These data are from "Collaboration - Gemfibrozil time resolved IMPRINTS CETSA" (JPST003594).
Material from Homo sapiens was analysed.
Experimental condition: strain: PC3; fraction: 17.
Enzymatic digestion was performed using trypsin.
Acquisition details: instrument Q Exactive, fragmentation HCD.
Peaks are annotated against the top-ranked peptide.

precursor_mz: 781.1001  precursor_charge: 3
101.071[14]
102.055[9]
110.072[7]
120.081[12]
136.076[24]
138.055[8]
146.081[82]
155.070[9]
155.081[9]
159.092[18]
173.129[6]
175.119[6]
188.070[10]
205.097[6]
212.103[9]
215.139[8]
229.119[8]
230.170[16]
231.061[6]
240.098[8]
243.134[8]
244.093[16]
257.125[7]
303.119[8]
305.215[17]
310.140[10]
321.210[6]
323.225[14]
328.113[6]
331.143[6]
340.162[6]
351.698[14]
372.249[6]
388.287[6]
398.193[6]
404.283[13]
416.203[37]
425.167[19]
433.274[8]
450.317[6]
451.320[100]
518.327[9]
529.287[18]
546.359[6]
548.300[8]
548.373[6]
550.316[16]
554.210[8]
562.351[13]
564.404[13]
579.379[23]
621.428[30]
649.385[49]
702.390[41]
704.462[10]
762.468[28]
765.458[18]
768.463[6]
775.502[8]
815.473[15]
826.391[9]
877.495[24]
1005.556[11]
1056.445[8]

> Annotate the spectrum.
{"y(1)": 451.320, "y(2)": 579.379, "y(3)": 765.458, "y(6)++": 548.300, "b(3)": 550.316, "b(4)": 649.385, "b(5)": 762.468, "b(6)": 877.495, "b(7)": 1005.556, "y(2)-NH3": 562.351, "internal LGC[+57.0215]": 331.143, "imm. Q": 101.071, "imm. W": 159.092, "cleaved tag": 305.215}

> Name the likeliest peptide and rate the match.
* [+304.2071]-GSTVLDQQLGC[+57.0215]LWQK[+304.2071] (prob. 0.99)

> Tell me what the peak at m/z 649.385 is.
Peak at m/z 649.385, assigned b(4): the first 4 residues (GSTV), charge 1+.

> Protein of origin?
WD repeat-containing protein 1 (WDR1, O75083), residues 275 to 289.

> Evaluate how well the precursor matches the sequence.
A theoretical m/z of 781.0992 puts the error at +1.2 ppm.